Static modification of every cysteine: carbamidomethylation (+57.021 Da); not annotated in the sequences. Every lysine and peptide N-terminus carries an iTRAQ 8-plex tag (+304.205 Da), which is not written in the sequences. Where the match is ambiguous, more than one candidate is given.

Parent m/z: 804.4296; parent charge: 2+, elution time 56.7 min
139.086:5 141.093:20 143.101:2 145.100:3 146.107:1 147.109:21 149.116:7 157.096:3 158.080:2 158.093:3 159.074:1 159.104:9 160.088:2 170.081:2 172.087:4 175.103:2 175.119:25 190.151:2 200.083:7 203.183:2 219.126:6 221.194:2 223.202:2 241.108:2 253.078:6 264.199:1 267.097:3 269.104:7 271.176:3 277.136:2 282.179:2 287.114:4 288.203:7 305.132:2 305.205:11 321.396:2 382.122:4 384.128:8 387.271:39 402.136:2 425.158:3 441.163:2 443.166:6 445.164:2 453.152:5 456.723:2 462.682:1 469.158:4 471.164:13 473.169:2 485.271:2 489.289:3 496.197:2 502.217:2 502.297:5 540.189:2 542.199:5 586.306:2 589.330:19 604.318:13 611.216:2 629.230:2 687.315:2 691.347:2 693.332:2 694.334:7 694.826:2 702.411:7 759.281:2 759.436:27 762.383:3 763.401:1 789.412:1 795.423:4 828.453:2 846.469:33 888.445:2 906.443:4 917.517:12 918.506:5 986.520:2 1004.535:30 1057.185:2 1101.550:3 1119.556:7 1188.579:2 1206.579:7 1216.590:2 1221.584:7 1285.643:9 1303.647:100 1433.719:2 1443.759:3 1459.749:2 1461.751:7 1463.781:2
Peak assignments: 158.093 -> y1-NH3; 159.074 -> int(SA); 175.119 -> y1; 271.176 -> y2-NH3; 288.203 -> y2; 387.271 -> y3; 485.271 -> y4-NH3; 489.289 -> b2; 502.297 -> y4; 586.306 -> b3-H2O; 589.330 -> y5; 604.318 -> b3; 691.347 -> b4; 702.411 -> y6; 759.436 -> y7; 762.383 -> b5; 795.423 -> parent-H2O++; 828.453 -> y8-H2O; 846.469 -> y8; 888.445 -> b7-H2O; 906.443 -> b7; 917.517 -> y9; 986.520 -> y10-H2O; 1004.535 -> y10; 1101.550 -> y11-H2O; 1119.556 -> y11; 1188.579 -> y12-H2O; 1206.579 -> y12; 1221.584 -> b10; 1433.719 -> b12
Potential peptides:
- PSDSASGISDVLR 99%
Modified residues: only the fixed ones
Elemental formula: C60[13C]7H114N19[15N]O25
Calculated mass: 1606.8469 Da
Matched intensity: 44%
Cleavages seen: 12 of 12
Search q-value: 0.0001
Measured neutral mass: 1606.845 Da
Residues whose order the peaks leave open: none

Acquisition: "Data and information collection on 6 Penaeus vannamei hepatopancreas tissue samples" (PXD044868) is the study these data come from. Sample source (organism): Penaeus vannamei. Conditions of this sample: material: hepatopancreas; treatment: white spot syndrome virus infection; time: 12 h post infection. The sample was digested using trypsin. Instrument: Q Exactive HF.